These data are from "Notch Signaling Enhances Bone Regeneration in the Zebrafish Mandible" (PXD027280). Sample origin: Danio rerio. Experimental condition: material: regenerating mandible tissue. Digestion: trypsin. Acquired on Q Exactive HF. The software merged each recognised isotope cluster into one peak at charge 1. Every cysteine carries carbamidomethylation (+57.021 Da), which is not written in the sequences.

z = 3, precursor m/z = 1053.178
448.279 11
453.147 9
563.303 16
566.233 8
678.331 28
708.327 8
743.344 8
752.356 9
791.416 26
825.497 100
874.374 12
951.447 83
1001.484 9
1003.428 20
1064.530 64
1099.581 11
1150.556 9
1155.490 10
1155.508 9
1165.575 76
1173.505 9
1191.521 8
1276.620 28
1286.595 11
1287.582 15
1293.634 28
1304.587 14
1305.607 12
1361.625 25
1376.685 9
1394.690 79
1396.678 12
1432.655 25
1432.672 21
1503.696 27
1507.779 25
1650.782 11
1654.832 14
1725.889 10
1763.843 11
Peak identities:
448.279	y(4)
563.303	y(5) +D
678.331	y(6) +D
791.416	y(7) +L
951.447	y(8) +C
1064.530	y(9) +L
1165.575	y(10) +T
1293.634	y(11) +Q
1394.690	y(12) +T
1507.779	y(13) +L
1654.832	y(14) +F
1725.889	y(15) +A
874.374	b(7)
1003.428	b(8) +E
1191.521	b(10) +ST
1304.587	b(11) +I
1361.625	b(12) +G
1432.655	b(13) +A
1503.696	b(14) +A
752.356	b(14) 2+
1650.782	b(15) +F
1763.843	b(16) +L
1276.620	y(11)-NH3
1376.685	y(12)-H2O
1173.505	b(10)-H2O
1286.595	b(11)-H2O
1287.582	b(11)-NH3
708.327	b(13)-NH3 2+
743.344	b(14)-H2O 2+
Peptide: GQFHEFQESTIGAAFLTQTLCLDDTTVK
ID confidence: firm, 99%
Alternatives: none in contention
Mods: only the fixed ones
Explained intensity: 77%
Cleavages seen: 17 of 27